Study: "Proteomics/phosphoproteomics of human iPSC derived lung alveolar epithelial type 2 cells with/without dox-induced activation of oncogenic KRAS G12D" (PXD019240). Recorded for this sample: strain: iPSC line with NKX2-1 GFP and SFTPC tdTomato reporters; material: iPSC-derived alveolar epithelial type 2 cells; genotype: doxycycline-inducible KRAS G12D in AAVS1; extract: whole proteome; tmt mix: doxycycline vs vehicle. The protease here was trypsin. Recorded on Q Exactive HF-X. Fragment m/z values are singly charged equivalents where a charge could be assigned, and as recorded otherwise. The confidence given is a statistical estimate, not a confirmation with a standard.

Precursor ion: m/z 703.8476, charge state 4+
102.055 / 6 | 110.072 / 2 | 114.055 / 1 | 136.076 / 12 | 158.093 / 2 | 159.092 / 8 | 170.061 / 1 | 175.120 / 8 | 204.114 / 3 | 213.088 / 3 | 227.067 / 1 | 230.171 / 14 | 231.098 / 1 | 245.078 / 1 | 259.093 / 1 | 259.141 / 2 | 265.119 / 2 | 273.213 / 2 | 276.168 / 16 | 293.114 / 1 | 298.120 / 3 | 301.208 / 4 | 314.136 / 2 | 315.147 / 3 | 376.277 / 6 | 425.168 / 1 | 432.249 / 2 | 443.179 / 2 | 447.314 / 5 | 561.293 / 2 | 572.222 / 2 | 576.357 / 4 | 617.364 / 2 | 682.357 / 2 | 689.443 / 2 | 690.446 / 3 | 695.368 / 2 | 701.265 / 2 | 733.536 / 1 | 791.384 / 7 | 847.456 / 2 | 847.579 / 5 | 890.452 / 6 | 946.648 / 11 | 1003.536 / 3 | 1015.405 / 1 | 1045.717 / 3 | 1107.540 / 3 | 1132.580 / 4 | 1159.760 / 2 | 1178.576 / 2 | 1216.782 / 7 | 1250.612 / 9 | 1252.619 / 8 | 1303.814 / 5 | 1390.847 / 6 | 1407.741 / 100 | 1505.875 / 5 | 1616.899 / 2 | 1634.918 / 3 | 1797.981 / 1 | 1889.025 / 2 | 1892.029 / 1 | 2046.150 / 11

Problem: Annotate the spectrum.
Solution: y1 +K[TMT6plex] = 376.277; y2 +K[TMT6plex] = 733.536; y3 +N = 847.579; y4 +V = 946.648; y5 +V = 1045.717; y6 +N = 1159.760; y7 +G = 1216.782; y8 +S = 1303.814; y9 +S = 1390.847; y10 +D = 1505.875; y11 +E = 1634.918; y12 +Y = 1797.981; b2 +WQ = 315.147; b8 = 1015.405; y11-H2O = 1616.899; b2-NH3 = 298.120; int(PDT) = 314.136; int(PDTE) = 443.179; int(PDTEE) = 572.222; int(PDTEEE) = 701.265; E immonium = 102.055; Y immonium = 136.076; W immonium = 159.092; tag ion = 230.171

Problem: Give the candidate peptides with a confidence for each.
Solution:
  WQPDTEEEYEDSSGNVVNK[TMT6plex]K[TMT6plex] (99%)

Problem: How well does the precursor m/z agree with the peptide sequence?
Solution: m/z (calc) = 703.8474; error = +0.3 ppm.

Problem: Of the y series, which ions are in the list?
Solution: y1, y2, y3, y4, y5, y6, y7, y8, y9, y10, y11 and y12.